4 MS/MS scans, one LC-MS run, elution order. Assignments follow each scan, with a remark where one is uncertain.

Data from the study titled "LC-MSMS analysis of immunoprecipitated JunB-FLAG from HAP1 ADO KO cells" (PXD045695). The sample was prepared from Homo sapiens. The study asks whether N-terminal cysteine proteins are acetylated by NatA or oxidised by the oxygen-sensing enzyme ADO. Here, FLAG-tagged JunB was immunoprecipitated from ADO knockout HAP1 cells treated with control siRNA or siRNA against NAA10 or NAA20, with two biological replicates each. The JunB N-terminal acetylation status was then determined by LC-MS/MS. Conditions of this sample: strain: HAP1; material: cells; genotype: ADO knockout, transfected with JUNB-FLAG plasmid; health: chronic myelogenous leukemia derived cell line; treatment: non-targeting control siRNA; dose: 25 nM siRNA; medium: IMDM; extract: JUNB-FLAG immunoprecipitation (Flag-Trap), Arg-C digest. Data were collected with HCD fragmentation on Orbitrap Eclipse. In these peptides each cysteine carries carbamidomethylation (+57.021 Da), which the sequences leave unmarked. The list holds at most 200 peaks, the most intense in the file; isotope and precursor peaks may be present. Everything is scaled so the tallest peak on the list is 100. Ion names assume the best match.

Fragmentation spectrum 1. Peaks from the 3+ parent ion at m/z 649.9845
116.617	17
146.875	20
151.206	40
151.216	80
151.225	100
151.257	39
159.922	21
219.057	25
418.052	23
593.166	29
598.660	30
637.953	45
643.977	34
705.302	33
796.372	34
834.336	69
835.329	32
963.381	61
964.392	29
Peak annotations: 705.302 (y6) | 834.336 (y7 +E) | 963.381 (y8 +E) | 643.977 (precursor-H2O+++) | 964.392 (y8 13C)
Suggested sequence: NTEKAKSLIEEGGDWDR
Estimated confidence: tentative

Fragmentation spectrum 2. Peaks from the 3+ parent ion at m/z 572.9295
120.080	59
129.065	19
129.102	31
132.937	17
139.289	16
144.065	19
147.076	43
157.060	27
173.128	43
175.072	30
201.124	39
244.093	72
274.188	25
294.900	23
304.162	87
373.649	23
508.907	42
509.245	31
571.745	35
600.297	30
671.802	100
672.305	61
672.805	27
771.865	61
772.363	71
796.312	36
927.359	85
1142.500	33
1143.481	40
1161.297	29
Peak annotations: 304.162 (y2 +ER) | 796.312 (y6) | 927.359 (y7 +M) | 671.802 (y11++) | 771.865 (y13++ +SL) | 175.072 (b2 +SS) | 157.060 (b2-H2O) | 244.093 (b3-H2O) | 147.076 (a2) | 173.128 (internal SL-CO) | 201.124 (internal SL) | 120.080 (immonium F) | 672.305 (y11++ 13C) | 672.805 (y11++ 13C2) | 772.363 (y13++ 13C)
Suggested sequence: SSSLSLSKMDFDDER
Estimated confidence: good
PTMs: none
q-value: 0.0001
Species: Homo sapiens

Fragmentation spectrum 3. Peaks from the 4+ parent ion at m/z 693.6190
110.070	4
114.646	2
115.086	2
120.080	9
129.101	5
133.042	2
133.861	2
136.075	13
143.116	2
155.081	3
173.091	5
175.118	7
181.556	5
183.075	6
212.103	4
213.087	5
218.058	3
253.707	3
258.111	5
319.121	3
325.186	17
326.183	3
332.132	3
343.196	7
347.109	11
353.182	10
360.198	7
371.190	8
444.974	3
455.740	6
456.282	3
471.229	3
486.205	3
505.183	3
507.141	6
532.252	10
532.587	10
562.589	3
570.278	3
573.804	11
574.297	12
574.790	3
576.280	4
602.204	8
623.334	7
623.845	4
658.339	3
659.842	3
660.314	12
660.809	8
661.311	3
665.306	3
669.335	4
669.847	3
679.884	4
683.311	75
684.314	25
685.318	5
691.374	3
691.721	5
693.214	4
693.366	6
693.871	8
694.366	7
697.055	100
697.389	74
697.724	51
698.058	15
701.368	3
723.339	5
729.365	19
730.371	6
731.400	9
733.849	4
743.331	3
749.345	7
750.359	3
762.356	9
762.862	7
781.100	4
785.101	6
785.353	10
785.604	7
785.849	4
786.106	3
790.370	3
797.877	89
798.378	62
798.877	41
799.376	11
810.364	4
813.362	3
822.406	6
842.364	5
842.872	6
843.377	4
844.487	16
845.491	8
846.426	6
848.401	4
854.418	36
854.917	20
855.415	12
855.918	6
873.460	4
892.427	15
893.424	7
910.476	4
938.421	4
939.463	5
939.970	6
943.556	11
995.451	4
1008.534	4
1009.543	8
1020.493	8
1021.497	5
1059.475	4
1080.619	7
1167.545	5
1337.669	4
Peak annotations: 175.118 (y1 +R) | 731.400 (y6) | 844.487 (y7 +L) | 943.556 (y8 +V) | 1080.619 (y9 +H) | 697.055 (y18+++) | 471.229 (b4) | 683.311 (b6 +PD) | 846.426 (b15++) | 665.306 (b6-H2O) | 762.356 (b7-H2O) | 660.314 (b12-NH3++) | 325.186 (internal LTQ-H2O) | 343.196 (internal LTQ) | 110.070 (immonium H) | 684.314 (b6 13C) | 685.318 (b6 13C2) | 697.389 (y18+++ 13C) | 697.724 (y18+++ 13C2) | 698.058 (y18+++ 13C3) | 845.491 (y7 13C)
Suggested sequence: QRGEPDPRDALTQQVHVLSLDQIR
Estimated confidence: good
PTMs: none
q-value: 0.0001
Species: Homo sapiens

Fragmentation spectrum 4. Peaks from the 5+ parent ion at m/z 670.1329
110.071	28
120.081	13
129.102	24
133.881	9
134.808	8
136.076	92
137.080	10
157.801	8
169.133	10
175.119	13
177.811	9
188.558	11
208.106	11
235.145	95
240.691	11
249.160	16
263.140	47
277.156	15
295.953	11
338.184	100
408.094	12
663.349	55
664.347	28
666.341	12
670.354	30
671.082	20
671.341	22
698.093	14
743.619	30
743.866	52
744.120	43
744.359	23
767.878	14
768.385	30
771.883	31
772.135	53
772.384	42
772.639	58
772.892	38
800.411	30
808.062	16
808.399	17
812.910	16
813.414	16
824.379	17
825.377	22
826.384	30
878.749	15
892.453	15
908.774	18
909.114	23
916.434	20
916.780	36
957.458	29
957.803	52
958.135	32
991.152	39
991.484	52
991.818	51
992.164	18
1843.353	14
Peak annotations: 175.119 (y1 +R) | 338.184 (y2 +Y) | 663.349 (y5 +PLD) | 800.411 (y6 +H) | 767.878 (y12++) | 957.458 (y23+++) | 991.152 (y24+++ +T) | 263.140 (b2 +VY) | 235.145 (a2) | 249.160 (internal YL-CO) | 277.156 (internal YL) | 110.071 (immonium H) | 120.081 (immonium F) | 136.076 (immonium Y) | 137.080 (immonium Y 13C) | 664.347 (y5 13C) | 991.484 (y24+++ 13C) | 991.818 (y24+++ 13C2)
Suggested sequence: VYLTFDELRETKTSEYFSLSHHPLDYR
Estimated confidence: good
PTMs: none
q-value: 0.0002
Species: Homo sapiens